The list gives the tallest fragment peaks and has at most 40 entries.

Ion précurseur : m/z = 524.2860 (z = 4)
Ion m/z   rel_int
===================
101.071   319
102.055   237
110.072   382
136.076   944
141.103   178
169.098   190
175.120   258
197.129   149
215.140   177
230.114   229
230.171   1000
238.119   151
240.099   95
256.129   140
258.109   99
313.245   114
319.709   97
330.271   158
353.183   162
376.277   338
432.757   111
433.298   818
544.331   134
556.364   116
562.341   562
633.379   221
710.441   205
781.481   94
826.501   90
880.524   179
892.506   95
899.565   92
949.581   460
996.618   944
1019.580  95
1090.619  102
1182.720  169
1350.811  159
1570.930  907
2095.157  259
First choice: ELQK[+229.1629]ANQEQYAEGK[+229.1629]
Posterior probability: 0.85
Calculated monoisotopic mass: 2093.1159 Da
Precursor error: -0.5 ppm
Intensity explained: 48%
Cleavages seen: 4 of 13
Species: Homo sapiens
Residues the ladder does not order: E1-Y10
Peak assignments: 376.277: y1 +K[+229.1629] | 433.298: y2 +G | 562.341: y3 +E | 633.379: y4 +A | 544.331: y3-H2O | 353.183: b3-H2O | 710.441: b4-H2O | 781.481: b5-H2O | 102.055: a1 | 215.140: a2 | 240.099: int(AEG-H2O) | 258.109: int(AEG) | 101.071: immonium Q | 136.076: immonium Y | 230.171: cleaved tag

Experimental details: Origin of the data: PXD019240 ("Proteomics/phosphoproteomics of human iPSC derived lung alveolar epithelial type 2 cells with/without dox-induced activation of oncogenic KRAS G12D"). The biological source of the sample is Homo sapiens. Experimental condition: strain: iPSC line with NKX2-1 GFP and SFTPC tdTomato reporters; material: iPSC-derived alveolar epithelial type 2 cells; genotype: doxycycline-inducible KRAS G12D in AAVS1; extract: whole proteome; tmt mix: doxycycline vs vehicle. Proteins were subjected to digestion with trypsin. Run on Q Exactive HF-X. Note that fragments of known charge are reported as if singly charged.